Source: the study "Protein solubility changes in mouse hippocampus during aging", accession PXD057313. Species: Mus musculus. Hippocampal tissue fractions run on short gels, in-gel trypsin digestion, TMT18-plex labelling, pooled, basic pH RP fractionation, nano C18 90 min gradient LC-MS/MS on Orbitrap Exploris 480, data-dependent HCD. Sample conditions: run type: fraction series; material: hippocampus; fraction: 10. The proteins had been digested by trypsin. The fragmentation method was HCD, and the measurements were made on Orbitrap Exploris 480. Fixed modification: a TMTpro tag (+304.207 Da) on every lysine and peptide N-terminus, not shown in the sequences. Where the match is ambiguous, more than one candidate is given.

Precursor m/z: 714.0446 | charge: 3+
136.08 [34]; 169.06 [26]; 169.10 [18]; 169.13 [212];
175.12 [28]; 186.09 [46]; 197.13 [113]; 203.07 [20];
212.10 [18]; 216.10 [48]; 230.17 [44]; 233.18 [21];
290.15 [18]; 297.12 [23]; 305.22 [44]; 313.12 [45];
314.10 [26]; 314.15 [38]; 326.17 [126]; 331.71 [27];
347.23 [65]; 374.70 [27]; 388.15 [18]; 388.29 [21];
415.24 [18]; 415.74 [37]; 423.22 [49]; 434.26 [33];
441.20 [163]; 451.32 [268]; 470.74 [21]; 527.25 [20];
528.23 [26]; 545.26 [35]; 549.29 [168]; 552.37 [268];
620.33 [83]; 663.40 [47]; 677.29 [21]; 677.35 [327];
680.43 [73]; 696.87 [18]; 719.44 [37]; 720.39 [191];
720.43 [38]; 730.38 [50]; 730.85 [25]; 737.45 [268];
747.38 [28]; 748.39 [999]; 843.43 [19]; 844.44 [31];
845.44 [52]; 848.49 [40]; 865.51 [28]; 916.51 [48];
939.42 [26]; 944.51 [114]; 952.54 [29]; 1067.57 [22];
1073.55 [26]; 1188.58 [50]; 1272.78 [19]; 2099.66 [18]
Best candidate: EDAGAPVEDSQGQTK [99%]
PTMs: only the fixed ones; Molecular formula: C77[13C]14H148N20[15N]4O34; From protein: Secretogranin-1 (Chgb, P16014); Taxon: Mus musculus
Marked peaks: int AP 169.10, int PV-CO 169.13, int QG 186.09, int PV 197.13, int DS 203.07, int SQ 216.10, whole tag 305.22, int QGQ 314.15, int PVE 326.17, y3-H2O++ 331.71, int DSQG 388.15, b1+ 434.26, int PVED 441.20, y1+ 451.32, int PVEDS 528.23, b2+ 549.29, y2+ 552.37, b3+ 620.33, y3-NH3+ 663.40, b4+ 677.35, y3+ 680.43, y10++ 696.87, y4-H2O+ 719.44, a5+ 720.39, y4-NH3+ 720.43, b5-H2O+ 730.38, y4+ 737.45, b5+ 748.39, b6+ 845.44, y5-NH3+ 848.49, y5+ 865.51, a7+ 916.51, b7+ 944.51, y6+ 952.54, y7+ 1067.57, b8+ 1073.55, b9+ 1188.58